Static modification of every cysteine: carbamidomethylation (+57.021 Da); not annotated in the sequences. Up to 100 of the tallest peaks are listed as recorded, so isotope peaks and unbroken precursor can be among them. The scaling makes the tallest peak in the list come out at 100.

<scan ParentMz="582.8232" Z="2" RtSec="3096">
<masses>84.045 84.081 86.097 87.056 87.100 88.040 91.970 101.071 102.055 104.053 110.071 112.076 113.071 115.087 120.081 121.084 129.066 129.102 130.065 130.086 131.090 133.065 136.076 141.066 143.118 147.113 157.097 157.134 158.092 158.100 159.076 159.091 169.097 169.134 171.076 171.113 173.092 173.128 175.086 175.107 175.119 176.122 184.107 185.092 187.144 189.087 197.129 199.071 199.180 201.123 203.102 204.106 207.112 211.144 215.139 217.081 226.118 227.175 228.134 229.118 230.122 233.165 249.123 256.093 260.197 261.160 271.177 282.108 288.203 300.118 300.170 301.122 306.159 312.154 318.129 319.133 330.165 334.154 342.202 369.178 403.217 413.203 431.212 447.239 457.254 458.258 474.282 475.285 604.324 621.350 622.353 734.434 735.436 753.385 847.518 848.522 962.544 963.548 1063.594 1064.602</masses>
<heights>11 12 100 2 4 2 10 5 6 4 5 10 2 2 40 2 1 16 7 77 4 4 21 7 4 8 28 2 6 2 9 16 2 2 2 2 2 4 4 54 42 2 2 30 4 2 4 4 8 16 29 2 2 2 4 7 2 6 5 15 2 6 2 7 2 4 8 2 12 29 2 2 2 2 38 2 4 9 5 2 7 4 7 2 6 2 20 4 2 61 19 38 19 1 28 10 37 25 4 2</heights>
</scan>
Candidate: TTDLLFWLR 0.99
Modifications: none | Chemical formula: C56H85N13O14 | Matched intensity: 72% | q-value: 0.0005 | Precursor neutral mass: 1163.632 Da | Order not shown by the fragments: none
Explained peaks:
m/z 86.097: immonium L/I
m/z 87.100: immonium L/I 13C
m/z 88.040: immonium D
m/z 120.081: immonium F
m/z 121.084: immonium F 13C
m/z 158.092: y1-NH3
m/z 159.091: immonium W
m/z 175.107: a2
m/z 175.119: y1
m/z 176.122: y1 13C
m/z 185.092: b2-H2O
m/z 189.087: int. TD-CO
m/z 199.071: int. TD-H2O
m/z 199.180: int. LL-CO
m/z 201.123: int. DL-CO
m/z 203.102: b2
m/z 204.106: b2 13C
m/z 217.081: int. TD
m/z 227.175: int. LL
m/z 229.118: int. DL
m/z 230.122: int. DL 13C
m/z 233.165: int. LF-CO
m/z 261.160: int. LF
m/z 271.177: y2-NH3
m/z 288.203: y2
m/z 300.118: b3-H2O
m/z 300.170: int. WL
m/z 301.122: b3-H2O 13C
m/z 306.159: int. FW-CO
m/z 312.154: int. TDL-H2O
m/z 318.129: b3
m/z 319.133: b3 13C
m/z 330.165: int. TDL
m/z 334.154: int. FW
m/z 342.202: int. DLL
m/z 403.217: a4
m/z 413.203: b4-H2O
m/z 431.212: b4
m/z 447.239: int. LFW
m/z 457.254: y3-NH3
m/z 458.258: y3-NH3 13C
m/z 474.282: y3
m/z 475.285: y3 13C
m/z 604.324: y4-NH3
m/z 621.350: y4
m/z 622.353: y4 13C
m/z 734.434: y5
m/z 735.436: y5 13C
m/z 847.518: y6
m/z 848.522: y6 13C
m/z 962.544: y7
m/z 963.548: y7 13C
m/z 1063.594: y8
m/z 1064.602: y8 13C

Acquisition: Peptides were generated by digestion with trypsin. Tandem mass spectra were obtained on Q Exactive by means of HCD fragmentation.